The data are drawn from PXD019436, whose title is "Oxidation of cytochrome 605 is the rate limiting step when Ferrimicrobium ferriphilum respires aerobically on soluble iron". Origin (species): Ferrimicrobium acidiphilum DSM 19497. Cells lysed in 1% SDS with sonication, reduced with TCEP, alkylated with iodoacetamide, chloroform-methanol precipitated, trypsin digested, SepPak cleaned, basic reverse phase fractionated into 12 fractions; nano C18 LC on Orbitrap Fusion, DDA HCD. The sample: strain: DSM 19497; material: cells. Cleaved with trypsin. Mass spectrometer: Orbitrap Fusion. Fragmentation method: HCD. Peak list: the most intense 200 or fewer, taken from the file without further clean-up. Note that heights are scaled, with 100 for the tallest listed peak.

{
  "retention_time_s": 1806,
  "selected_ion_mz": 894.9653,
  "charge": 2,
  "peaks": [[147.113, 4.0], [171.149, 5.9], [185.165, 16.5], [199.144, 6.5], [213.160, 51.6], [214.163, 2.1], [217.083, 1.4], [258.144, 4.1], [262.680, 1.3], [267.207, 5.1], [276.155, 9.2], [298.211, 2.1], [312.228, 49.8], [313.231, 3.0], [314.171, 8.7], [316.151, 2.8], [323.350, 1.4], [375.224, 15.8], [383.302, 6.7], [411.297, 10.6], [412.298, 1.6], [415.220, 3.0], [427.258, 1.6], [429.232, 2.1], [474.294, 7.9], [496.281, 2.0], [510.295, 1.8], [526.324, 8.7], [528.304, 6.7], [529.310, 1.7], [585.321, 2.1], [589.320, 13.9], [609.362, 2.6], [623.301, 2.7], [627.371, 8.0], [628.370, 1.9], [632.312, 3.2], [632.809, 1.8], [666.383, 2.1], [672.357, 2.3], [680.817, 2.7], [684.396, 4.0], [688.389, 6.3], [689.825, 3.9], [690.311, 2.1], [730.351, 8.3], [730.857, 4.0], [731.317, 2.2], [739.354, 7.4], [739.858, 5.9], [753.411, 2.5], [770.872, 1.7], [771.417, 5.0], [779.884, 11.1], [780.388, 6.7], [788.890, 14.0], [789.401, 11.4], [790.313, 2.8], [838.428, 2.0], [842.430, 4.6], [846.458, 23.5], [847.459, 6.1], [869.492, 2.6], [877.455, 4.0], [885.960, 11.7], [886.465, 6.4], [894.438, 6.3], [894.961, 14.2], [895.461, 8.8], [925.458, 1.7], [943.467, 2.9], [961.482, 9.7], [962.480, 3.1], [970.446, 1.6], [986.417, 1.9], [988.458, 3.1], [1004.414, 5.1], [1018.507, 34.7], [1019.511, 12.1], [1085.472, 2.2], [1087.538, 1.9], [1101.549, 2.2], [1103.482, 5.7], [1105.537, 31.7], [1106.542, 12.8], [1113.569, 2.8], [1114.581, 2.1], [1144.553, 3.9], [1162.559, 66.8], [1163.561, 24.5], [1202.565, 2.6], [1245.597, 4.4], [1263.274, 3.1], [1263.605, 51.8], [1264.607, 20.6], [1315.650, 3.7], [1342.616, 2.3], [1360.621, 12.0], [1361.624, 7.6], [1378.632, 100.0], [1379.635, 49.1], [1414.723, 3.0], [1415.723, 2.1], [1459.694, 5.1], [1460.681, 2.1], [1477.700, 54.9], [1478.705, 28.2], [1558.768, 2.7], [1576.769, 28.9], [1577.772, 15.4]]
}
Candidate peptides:
- IVVVDTGSGDGTVDVVEK (99%)
Calculated mass: 1787.9153 Da | Precursor error: +0.4 ppm | Cleavages seen: 16 of 17 | Protein match: SPBc2 prophage-derived glycosyltransferase SunS (sunS1, A0A0D8FWE2) | Residues: 130-147 | Precursor neutral mass: 1787.916 Da | Order not shown by the fragments: G11-T12
Assignments: y1 = 147.113, internal-VV-CO = 171.149, a2 = 185.165, internal-VV = 199.144, b2 = 213.160, b2 iso1 = 214.163, internal-DT = 217.083, y2-H2O = 258.144, y2 = 276.155, internal-VVV = 298.211, b3 = 312.228, b3 iso1 = 313.231, internal-VVD = 314.171, internal-VDT = 316.151, y3 = 375.224, a4 = 383.302, b4 = 411.297, b4 iso1 = 412.298, internal-VVDT = 415.220, y4 = 474.294, b5 = 526.324, y5 = 589.320, b6-H2O = 609.362, y13-H2O²⁺ = 623.301, b6 = 627.371, b6 iso1 = 628.370, y13²⁺ = 632.312, y13²⁺ iso1 = 632.809, b7-H2O = 666.383, y14-H2O²⁺ = 680.817, b7 = 684.396, y6 = 688.389, y14²⁺ = 689.825, y15-H2O²⁺ = 730.351, y15-H2O²⁺ iso1 = 730.857, y15²⁺ = 739.354, y15²⁺ iso1 = 739.858, b8-H2O = 753.411, y16-H2O²⁺ = 779.884, y16-H2O²⁺ iso1 = 780.388, y16²⁺ = 788.890, y17²⁺ = 838.428, y8 = 846.458, y8 iso1 = 847.459, p-H2O²⁺ = 885.960, p-H2O²⁺ iso1 = 886.465, p²⁺ = 894.961, p²⁺ iso1 = 895.461, b10-H2O = 925.458, b10 = 943.467, y9 = 961.482, y9 iso1 = 962.480, y10 = 1018.507, y10 iso1 = 1019.511, b12 = 1101.549, y11 = 1105.537, y11 iso1 = 1106.542, y12-H2O = 1144.553, y12 = 1162.559, y12 iso1 = 1163.561, y13-H2O = 1245.597, y13 = 1263.605, y13 iso1 = 1264.607, b14 = 1315.650, y14-H2O = 1360.621, y14-H2O iso1 = 1361.624, y14 = 1378.632, y14 iso1 = 1379.635, y15-H2O = 1459.694, y15 = 1477.700, y15 iso1 = 1478.705, y16-H2O = 1558.768, y16 = 1576.769, y16 iso1 = 1577.772